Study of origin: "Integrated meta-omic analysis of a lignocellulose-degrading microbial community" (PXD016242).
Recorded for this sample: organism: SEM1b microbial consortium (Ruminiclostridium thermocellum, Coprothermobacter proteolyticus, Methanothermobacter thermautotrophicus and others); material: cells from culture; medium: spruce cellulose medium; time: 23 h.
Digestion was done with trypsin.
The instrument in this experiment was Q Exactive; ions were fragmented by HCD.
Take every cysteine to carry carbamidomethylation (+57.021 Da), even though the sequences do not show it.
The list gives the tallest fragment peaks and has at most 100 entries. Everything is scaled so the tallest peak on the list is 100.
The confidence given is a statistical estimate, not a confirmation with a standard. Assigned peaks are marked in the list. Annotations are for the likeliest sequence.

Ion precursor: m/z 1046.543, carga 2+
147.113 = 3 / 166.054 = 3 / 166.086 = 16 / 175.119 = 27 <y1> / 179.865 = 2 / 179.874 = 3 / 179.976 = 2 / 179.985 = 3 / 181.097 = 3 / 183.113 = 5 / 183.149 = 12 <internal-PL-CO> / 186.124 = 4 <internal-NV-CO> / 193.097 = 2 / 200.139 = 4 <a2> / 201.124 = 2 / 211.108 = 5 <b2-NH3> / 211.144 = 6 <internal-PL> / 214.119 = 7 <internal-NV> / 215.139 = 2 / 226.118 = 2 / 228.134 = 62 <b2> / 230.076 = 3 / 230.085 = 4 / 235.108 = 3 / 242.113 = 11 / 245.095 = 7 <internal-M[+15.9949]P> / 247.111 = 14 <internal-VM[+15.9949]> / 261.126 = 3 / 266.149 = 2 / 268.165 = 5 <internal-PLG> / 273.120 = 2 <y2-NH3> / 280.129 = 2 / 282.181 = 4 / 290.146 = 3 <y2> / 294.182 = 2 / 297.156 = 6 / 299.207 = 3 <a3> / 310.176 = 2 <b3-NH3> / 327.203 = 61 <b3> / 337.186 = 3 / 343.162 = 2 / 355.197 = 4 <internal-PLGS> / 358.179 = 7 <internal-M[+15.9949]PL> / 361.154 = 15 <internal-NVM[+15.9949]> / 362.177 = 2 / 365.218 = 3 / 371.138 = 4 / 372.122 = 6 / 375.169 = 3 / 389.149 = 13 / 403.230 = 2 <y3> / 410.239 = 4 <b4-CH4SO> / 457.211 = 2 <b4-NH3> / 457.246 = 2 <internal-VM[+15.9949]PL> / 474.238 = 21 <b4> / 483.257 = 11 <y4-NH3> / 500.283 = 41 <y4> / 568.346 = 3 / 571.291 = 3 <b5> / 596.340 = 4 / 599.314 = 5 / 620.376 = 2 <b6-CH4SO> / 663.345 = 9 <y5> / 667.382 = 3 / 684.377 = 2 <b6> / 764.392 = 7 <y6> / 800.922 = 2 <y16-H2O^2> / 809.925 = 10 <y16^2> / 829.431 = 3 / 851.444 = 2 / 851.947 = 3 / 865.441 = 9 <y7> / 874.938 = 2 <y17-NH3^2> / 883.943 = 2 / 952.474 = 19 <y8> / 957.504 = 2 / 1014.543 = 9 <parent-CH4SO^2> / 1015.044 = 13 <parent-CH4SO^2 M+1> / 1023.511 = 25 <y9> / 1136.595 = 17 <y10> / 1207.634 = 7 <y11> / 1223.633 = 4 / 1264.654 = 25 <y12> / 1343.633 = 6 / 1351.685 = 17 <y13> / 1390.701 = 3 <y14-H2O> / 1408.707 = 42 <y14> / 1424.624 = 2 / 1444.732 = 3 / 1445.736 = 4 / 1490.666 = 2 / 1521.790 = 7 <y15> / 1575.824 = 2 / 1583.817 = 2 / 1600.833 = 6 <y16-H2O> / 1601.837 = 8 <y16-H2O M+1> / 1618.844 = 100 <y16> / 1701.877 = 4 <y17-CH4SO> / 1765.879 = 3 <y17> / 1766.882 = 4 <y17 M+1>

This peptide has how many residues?
Number of residues: 20.

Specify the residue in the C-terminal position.
R, arginine.

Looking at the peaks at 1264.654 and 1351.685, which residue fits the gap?
Gap 87.031: serine (S), residue mass 87.032.

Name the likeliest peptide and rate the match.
{"INVM[+15.9949]PLGSGALASTTYPLDR": "99%"}